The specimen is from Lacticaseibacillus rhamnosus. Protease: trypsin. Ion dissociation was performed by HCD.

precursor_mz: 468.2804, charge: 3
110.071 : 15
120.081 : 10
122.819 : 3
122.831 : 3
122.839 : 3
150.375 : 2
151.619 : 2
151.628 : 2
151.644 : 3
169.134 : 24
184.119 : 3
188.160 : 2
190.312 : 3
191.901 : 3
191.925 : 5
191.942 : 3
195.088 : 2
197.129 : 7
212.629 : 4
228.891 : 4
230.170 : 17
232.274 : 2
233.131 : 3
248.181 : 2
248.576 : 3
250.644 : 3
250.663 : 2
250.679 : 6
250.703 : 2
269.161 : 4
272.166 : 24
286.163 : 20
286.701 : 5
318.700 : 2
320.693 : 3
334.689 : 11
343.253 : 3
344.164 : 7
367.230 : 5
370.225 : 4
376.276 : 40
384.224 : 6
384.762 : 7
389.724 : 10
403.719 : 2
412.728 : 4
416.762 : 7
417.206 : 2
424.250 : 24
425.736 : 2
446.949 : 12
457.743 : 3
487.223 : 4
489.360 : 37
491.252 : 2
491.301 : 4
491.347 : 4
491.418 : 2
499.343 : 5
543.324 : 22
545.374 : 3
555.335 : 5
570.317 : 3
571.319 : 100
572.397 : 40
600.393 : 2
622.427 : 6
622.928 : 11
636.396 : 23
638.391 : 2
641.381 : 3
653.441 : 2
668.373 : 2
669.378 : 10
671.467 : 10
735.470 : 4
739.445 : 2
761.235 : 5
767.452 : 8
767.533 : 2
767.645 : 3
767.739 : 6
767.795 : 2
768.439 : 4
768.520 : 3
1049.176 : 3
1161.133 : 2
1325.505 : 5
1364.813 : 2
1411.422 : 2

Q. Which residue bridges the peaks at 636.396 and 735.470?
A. Here the gap is 99.074, a match for valine (V) with its residue mass of 99.068.

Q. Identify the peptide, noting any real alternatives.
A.
1) (tmt)-HGFPVM(ox)LK(tmt) [99%]

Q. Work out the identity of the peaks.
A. 110.071 [imm H]; 120.081 [imm F]; 169.134 [int. PV-CO]; 184.119 [b1++]; 197.129 [int. PV]; 212.629 [b2++]; 230.170 [cleaved tag]; 286.163 [b3++]; 286.701 [y3-CH4SO++]; 318.700 [y3++]; 334.689 [b4++]; 344.164 [int. PVM(ox)]; 367.230 [b1]; 376.276 [y1]; 384.224 [b5++]; 384.762 [y5-CH4SO++]; 416.762 [y5++]; 424.250 [b2]; 446.949 [parent-CH4SO+++]; 457.743 [b6++]; 489.360 [y2]; 543.324 [a3]; 571.319 [b3]; 572.397 [y3-CH4SO]; 636.396 [y3]; 668.373 [b4]; 671.467 [y4-CH4SO]; 735.470 [y4]; 768.520 [y5-CH4SO]

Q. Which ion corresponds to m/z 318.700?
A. That peak, m/z 318.700, is y3++: the last 3 residues (MLK), charge 2+.

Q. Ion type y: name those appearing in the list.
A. y1, y2, y3, y4 and y5.

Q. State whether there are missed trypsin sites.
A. No site was missed.

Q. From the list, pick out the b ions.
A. b1, b2, b3, b4, b5 and b6.